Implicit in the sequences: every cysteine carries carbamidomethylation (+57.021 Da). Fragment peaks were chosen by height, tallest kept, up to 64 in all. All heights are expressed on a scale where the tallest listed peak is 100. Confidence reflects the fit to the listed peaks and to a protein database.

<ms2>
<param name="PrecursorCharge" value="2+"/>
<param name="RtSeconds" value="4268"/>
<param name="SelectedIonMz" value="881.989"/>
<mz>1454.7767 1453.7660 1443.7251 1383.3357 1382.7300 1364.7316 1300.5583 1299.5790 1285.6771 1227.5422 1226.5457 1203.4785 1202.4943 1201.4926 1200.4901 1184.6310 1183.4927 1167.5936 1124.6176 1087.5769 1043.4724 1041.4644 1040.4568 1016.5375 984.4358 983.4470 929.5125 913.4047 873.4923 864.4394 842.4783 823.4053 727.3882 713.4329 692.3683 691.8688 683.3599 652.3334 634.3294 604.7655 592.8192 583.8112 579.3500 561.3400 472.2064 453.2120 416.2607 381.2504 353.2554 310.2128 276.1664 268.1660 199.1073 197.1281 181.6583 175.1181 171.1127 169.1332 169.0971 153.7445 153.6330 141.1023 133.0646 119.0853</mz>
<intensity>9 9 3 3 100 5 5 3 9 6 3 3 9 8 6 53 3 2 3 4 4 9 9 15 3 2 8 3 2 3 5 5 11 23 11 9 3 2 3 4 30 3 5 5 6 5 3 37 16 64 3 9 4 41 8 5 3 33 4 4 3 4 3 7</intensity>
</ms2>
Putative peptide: PVLAPTPASSEPTVAAVR (99%)
Modifications: none
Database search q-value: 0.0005
Protein match: DNA polymerase III subunit gamma/tau (dnaX, P9WNT9)
Observed mass: 1761.963 Da
Order taken from the database: P1-V2, P12-V14, A15-V17
Explained peaks:
  175.1181 y1
  416.2607 y4
  713.4329 y7
  842.4783 y8
  929.5125 y9
  1016.5375 y10
  1087.5769 y11
  1184.6310 y12
  592.8192 y12++
  1285.6771 y13
  1382.7300 y14
  691.8688 y14++
  1453.7660 y15
  727.3882 y15++
  197.1281 b2
  310.2128 b3
  381.2504 b4
  579.3500 b6
  1167.5936 y12-NH3
  583.8112 y12-H2O++
  1364.7316 y14-H2O
  683.3599 y14-NH3++
  561.3400 b6-H2O
  169.1332 a2
  353.2554 a4
  141.1023 internal AP-CO
  169.0971 internal AP
  171.1127 internal VA
  199.1073 internal PT
  472.2064 internal PASSE
  692.3683 y14++ isotope
  1454.7767 y15 isotope

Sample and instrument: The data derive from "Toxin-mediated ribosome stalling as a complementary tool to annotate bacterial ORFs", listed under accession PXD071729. Species sampled: Mycobacterium tuberculosis H37Rv. Digestion of the proteins employed trypsin. Spectra from Orbitrap Eclipse.